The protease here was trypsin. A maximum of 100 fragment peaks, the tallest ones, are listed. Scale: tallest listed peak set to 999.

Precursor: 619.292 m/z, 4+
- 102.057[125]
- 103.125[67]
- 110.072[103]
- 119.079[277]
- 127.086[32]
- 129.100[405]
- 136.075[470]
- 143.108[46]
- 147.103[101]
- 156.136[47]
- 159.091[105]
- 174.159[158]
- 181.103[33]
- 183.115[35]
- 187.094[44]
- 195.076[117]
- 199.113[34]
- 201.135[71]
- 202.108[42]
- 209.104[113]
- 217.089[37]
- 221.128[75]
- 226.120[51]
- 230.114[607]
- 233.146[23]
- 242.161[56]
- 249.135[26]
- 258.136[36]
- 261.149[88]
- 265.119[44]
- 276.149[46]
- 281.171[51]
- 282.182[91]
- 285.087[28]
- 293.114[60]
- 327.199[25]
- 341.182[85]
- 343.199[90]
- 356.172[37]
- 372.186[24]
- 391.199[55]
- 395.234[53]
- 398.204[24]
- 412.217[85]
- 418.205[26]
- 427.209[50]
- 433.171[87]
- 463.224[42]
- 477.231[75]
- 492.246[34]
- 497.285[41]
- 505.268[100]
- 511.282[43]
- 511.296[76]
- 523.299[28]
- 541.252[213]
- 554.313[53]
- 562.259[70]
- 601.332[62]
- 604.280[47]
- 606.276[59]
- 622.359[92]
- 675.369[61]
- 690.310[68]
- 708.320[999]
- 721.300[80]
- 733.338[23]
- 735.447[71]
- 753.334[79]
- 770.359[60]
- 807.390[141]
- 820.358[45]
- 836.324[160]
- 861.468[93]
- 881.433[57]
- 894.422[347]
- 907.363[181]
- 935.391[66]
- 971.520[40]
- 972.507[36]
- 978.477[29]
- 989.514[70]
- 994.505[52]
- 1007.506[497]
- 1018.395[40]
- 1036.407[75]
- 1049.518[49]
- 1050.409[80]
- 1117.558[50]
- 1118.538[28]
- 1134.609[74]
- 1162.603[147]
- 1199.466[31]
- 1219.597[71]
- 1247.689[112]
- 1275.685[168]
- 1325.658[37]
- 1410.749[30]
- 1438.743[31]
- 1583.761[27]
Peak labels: 477.231: y4, 606.276: y5 +E, 721.300: y6 +D, 836.324: y7 +D, 907.363: y8 +A, 1036.407: y9 +E, 1199.466: y10 +Y, 209.104: b2 +HA, 356.172: b3 +F, 427.209: b4 +A, 541.252: b5 +N, 753.334: b7 +PD, 881.433: b8 +K, 978.477: b9 +P, 1049.518: b10 +A, 1162.603: b11 +L, 1275.685: b12 +I, 1438.743: b13 +Y, 372.186: y3-H2O, 230.114: y4-H2O++, 1018.395: y9-H2O, 1134.609: a11, 1247.689: a12, 1410.749: a13, 282.182: int PAL, 341.182: int PDK, 412.217: int DKPA, 622.359: int PDKPAL, 110.072: imm H, 136.075: imm Y
Hits:
* HAFANPDKPALIYEADDESENK - secure, 99%
Mods: none; Matched intensity: 35%; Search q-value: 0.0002; Residues whose order the peaks leave open: H1-A2, P6-D7, S19-K22